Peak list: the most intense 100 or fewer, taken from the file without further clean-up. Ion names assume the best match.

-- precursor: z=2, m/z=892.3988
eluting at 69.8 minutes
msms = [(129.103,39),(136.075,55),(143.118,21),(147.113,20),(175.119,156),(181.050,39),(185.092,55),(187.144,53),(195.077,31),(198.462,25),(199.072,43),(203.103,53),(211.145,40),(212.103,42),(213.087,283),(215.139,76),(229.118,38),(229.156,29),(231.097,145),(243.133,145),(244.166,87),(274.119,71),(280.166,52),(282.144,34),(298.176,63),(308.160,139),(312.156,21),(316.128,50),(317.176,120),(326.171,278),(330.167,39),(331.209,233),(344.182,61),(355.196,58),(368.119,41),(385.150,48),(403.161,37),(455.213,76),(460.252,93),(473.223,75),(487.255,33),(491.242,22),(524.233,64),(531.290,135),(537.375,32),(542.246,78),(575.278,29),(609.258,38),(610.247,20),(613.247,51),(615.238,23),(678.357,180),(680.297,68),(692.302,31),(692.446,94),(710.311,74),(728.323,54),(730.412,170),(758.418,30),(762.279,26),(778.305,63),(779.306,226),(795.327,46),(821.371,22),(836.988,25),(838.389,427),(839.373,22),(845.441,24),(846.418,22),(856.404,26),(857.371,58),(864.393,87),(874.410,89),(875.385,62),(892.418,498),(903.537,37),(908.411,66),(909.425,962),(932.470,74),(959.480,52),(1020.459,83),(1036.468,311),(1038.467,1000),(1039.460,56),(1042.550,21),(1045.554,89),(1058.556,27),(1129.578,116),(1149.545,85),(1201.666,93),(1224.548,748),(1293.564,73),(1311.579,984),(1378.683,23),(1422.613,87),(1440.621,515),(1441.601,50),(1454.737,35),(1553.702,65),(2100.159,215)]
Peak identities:
y1 +R: 175.119
y3 +GV: 331.209
y4 +E: 460.252
y5 +A: 531.290
y6 +F: 678.357
y7 +C[+57.0215]: 838.389
y8 +A: 909.425
y8²⁺: 455.213
y9 +E: 1038.467
y10 +W: 1224.548
y11 +S: 1311.579
y12 +E: 1440.621
y13 +I: 1553.702
b2 +ET: 231.097
b3 +I: 344.182
b4 +E: 473.223
b7 +SWE: 875.385
y9-H2O: 1020.459
y11-H2O: 1293.564
y12-H2O: 1422.613
b2-H2O: 213.087
b3-H2O: 326.171
b5-H2O: 542.246
b6-H2O: 728.323
b7-H2O: 857.371
a2: 203.103
int TI-CO: 187.144
int TI: 215.139
int IE: 243.133
int SW: 274.119
int IES-H2O: 312.156
int WE: 316.128
int IES: 330.167
int ESW-H2O: 385.150
int ESW: 403.161
Matches:
1) ETIESWEAC[+57.0215]FAEGVR, 0.99
Modifications: carbamidomethylation on C9 | Explained intensity: 63% | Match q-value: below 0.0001 | Protein's organism: Sordaria macrospora | Observed mass: 1782.783 Da

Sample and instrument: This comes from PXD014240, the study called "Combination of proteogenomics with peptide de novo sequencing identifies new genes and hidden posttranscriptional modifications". The sample comes from Sordaria macrospora. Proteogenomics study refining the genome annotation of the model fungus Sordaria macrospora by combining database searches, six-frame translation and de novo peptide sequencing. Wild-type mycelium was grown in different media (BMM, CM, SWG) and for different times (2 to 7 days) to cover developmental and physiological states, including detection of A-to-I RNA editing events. Digest: trypsin.